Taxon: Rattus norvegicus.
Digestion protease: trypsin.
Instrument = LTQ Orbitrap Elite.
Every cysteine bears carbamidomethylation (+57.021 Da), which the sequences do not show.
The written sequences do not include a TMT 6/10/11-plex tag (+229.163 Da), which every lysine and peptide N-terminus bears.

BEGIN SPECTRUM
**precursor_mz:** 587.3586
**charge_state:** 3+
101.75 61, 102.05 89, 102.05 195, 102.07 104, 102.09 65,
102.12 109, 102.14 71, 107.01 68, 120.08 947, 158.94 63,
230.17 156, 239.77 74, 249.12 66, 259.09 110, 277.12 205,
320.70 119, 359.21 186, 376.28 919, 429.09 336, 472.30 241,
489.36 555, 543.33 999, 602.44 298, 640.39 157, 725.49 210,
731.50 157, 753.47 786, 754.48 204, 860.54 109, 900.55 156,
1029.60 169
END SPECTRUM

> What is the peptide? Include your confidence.
1. ELAPLFEELIK 0.99

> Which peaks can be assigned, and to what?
{"imm E": 102.05, "imm F": 120.08, "cleaved tag": 230.17, "internal-FE-CO": 249.12, "internal-EE": 259.09, "internal-FE": 277.12, "b1+": 359.21, "y1+": 376.28, "b2+": 472.30, "y2+": 489.36, "b3+": 543.33, "y3+": 602.44, "b4+": 640.39, "y4+": 731.50, "b5+": 753.47, "y5+": 860.54, "b6+": 900.55, "b7+": 1029.60}

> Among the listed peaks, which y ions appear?
y1, y2, y3, y4 and y5.

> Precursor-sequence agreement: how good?
The calculated value is m/z 587.3585, and the resulting error is +0.1 ppm.

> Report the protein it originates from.
Ragulator complex protein LAMTOR3 (Lamtor3, Q5U204), residues 109 to 119.